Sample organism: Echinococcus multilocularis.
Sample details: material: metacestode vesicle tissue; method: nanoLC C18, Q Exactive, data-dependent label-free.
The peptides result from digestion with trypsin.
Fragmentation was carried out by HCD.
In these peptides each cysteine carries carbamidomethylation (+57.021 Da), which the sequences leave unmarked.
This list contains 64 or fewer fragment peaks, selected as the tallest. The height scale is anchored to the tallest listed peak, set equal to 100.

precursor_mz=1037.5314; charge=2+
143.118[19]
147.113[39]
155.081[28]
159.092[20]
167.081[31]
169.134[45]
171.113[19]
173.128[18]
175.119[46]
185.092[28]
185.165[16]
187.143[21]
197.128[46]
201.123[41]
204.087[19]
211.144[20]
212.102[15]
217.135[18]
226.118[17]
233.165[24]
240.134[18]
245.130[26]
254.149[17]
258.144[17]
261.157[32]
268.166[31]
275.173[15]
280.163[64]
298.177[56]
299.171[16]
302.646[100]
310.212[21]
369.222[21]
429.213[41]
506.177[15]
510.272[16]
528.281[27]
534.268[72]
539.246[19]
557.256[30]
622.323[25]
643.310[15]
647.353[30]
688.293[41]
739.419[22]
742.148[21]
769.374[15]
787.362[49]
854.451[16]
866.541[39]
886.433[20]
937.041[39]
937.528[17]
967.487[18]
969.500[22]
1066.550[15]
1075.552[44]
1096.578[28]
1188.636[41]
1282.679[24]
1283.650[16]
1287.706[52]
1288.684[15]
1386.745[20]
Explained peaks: y1 147.113, y2 261.157, y4 534.268, y5 647.353, y9 1075.552, y10 1188.636, y11 1287.706, b6 557.256, b7 688.293, b8 787.362, b9 886.433, b6-H2O 539.246, int PSL-H2O 280.163, int PSL 298.177, int PSLM 429.213, int PSLMV 528.281
Candidates, best first: {"SGDPSLMVVISNNLICINK": "90%"}
Theoretical neutral mass: 2073.0598 Da | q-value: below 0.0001 | Order taken from the database: S1-L6, S11-L14, C16-I17